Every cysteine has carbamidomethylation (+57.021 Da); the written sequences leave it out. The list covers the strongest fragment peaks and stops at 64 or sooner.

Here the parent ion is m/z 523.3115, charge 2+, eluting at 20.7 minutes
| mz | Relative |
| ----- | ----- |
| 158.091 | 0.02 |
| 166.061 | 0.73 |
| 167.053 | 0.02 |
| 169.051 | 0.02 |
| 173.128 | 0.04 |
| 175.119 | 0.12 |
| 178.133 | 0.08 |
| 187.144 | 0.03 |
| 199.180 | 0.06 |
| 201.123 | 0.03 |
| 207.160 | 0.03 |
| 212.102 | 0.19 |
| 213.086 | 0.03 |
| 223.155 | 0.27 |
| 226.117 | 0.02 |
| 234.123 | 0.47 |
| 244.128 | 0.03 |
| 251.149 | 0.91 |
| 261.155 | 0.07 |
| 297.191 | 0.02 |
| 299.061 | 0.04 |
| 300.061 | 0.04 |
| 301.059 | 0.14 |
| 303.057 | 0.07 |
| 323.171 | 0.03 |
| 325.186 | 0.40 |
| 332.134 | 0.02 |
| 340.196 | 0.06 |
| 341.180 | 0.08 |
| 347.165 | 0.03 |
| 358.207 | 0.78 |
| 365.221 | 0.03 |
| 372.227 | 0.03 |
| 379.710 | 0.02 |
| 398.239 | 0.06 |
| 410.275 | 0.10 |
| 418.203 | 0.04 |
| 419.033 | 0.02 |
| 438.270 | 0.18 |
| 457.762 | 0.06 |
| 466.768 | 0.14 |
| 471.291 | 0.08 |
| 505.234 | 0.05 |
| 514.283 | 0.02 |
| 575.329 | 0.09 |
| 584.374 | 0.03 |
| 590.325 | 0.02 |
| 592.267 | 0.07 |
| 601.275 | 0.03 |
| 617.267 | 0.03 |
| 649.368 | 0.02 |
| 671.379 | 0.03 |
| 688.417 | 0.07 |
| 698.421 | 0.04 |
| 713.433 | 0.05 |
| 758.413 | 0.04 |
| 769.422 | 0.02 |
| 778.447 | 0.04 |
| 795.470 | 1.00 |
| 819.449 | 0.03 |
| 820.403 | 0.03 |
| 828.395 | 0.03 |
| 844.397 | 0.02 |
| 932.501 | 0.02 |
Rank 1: IHPNLLPNK (prob. 99%)
Modifications: none; Formula: C48H80N14O12; Mass error: +0.4 ppm; Bonds covered: 7 of 8; Precursor neutral mass: 1044.608 Da
Peak annotations: 795.47 -> y7+, 251.15 -> b2+, 358.21 -> y3+, 325.19 -> internal PNL, 223.16 -> a2+, 212.10 -> internal PN, 438.27 -> internal PNLL, 466.77 -> y8++, 575.33 -> b5+, 341.18 -> y3-NH3+, 471.29 -> y4+, 261.16 -> y2+, 688.42 -> b6+, 340.20 -> y3-H2O+, 398.24 -> y7++, 698.42 -> y6+, 778.45 -> y7-NH3+, 671.38 -> b6-NH3+, 584.37 -> y5+, 244.13 -> y2-NH3+, 649.37 -> internal PNLLPN

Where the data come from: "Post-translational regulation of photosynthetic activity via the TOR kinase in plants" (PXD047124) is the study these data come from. The sample originates from Nicotiana benthamiana. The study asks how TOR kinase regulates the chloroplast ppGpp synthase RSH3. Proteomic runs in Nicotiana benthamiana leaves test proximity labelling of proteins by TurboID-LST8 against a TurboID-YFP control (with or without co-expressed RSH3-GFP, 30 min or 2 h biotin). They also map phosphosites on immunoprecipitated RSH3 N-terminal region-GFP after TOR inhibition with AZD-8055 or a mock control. Experimental condition: material: leaf; treatment: AZD-8055 (TOR inhibitor); dose: 10 µM. Proteolysis was carried out with trypsin. Instrument: Q Exactive, HCD.